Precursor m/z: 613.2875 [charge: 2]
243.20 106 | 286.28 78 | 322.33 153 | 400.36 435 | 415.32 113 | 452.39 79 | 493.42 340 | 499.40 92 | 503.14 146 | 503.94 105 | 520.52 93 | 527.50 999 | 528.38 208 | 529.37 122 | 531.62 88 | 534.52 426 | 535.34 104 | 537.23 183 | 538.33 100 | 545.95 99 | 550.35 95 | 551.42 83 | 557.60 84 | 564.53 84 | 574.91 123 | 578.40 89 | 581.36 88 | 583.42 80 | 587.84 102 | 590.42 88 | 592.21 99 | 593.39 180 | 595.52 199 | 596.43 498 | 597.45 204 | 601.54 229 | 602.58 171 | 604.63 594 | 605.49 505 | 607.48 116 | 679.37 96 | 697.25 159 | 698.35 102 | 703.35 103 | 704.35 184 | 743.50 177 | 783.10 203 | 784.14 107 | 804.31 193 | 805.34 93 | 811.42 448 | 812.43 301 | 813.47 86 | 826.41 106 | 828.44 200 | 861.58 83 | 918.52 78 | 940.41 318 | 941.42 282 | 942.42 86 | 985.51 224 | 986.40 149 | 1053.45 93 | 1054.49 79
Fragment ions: y2 +FR = 322.33; y4 +SQ = 537.23; y5 +C(cam) = 697.25; y6 +N = 811.42; y7 +E = 940.41; y8 +I = 1053.45; y8 2+ = 527.50; b3 +TAI = 286.28; b4 +E = 415.32; p-H2O 2+ = 604.63; y6 iso1 = 812.43
Candidate sequences:
* TAIENC(cam)SQFR - 0.99
Precursor mass error: +3.9 ppm
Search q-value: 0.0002
Precursor neutral mass: 1224.560 Da
Residues the ladder does not order: T1-A2, S7-Q8, F9-R10

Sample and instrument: Organism(s): Magallana gigas. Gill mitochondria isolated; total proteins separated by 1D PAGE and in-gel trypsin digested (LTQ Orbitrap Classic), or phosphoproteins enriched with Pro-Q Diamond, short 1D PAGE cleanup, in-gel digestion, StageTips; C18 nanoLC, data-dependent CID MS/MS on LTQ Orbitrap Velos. Experimental condition: material: gill mitochondria; extract: phosphoprotein-enriched mitochondrial proteins. Peptides were generated by digestion with trypsin. Expect fragment mass errors of up to 0.5 m/z.